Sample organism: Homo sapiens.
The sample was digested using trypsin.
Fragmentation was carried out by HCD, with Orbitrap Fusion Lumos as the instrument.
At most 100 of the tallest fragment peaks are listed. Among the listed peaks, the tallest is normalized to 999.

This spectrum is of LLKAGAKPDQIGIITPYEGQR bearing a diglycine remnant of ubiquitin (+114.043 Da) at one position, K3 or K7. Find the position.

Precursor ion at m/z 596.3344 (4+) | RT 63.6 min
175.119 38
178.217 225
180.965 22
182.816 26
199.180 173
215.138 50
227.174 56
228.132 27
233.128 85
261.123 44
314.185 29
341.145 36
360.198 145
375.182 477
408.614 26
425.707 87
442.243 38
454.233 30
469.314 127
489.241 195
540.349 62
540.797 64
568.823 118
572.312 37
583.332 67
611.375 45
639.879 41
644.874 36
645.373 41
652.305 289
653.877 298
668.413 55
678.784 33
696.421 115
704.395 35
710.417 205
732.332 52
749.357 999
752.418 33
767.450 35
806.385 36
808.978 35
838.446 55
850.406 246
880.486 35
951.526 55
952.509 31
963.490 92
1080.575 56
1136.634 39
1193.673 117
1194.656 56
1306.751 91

There is a fit between b(3)+ at 469.314, b(4)+ at 540.349 and b(6)+ at 668.413 and K3, and none between b(3)+ at 469.314, b(4)+ at 540.349 and b(6)+ at 668.413 and K7. The modification is on K3: LLK[GG]AGAKPDQIGIITPYEGQR.

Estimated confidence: 99%
Labelled peaks: y(1)+ (175.119) | a(2)+ (199.180) | int(IT) (215.138) | b(2)+ (227.174) | int(PY-CO) (233.128) | int(PY) (261.123) | int(K[GG]A) (314.185) | int(PDQ) (341.145) | y(3)+ (360.198) | y(6)++ (375.182) | y(7)++ (425.707) | int(K[GG]AGA) (442.243) | b(3)+ (469.314) | y(4)+ (489.241) | b(4)+ (540.349) | b(10)++ (568.823) | y(15)+++ (572.312) | b(12)-H2O++ (644.874) | b(12)-NH3++ (645.373) | y(5)+ (652.305) | b(12)++ (653.877) | b(6)+ (668.413) | b(13)++ (710.417) | y(6)-NH3+ (732.332) | y(6)+ (749.357) | b(15)-NH3++ (808.978) | y(7)+ (850.406) | y(8)+ (963.490) | b(10)+ (1136.634) | b(12)+ (1306.751)